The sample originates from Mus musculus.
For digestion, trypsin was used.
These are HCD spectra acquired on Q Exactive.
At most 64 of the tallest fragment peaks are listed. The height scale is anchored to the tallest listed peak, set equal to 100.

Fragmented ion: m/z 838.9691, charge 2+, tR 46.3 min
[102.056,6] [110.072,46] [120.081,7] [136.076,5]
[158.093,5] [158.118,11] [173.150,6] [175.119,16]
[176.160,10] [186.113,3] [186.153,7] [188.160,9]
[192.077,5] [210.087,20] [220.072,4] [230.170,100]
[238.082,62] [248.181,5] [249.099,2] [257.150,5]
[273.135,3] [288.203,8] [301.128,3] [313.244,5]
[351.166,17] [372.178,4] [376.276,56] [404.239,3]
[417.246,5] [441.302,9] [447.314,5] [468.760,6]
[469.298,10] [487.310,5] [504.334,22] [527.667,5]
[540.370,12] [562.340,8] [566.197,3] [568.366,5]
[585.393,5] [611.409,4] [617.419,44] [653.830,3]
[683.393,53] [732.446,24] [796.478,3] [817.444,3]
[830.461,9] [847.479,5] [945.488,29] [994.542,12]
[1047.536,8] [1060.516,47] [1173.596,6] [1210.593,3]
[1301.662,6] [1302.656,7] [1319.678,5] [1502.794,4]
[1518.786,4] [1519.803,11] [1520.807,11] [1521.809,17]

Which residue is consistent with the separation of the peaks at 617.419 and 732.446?
Here the gap is 115.027, a match for aspartate (D) with its residue mass of 115.027.

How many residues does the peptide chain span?
Residue count: 10.

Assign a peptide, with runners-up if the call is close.
[TMT6plex]-LMRDAEDLQK[TMT6plex], 90%

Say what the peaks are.
imm E 102.06, tag ion 230.17, y(1) 376.28, y(2)-NH3 487.31, y(2) 504.33, y(3) 617.42, y(4) 732.45, precursor-NH3++ 830.46, b(6) 945.49, y(7) 1047.54, b(7) 1060.52, b(8) 1173.60, b(9) 1301.66, b(9) isotope 1302.66

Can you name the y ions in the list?
y1, y2, y3, y4 and y7.

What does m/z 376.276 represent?
You are looking at y(1) at m/z 376.276, which corresponds to the last residue (K), charge 1+.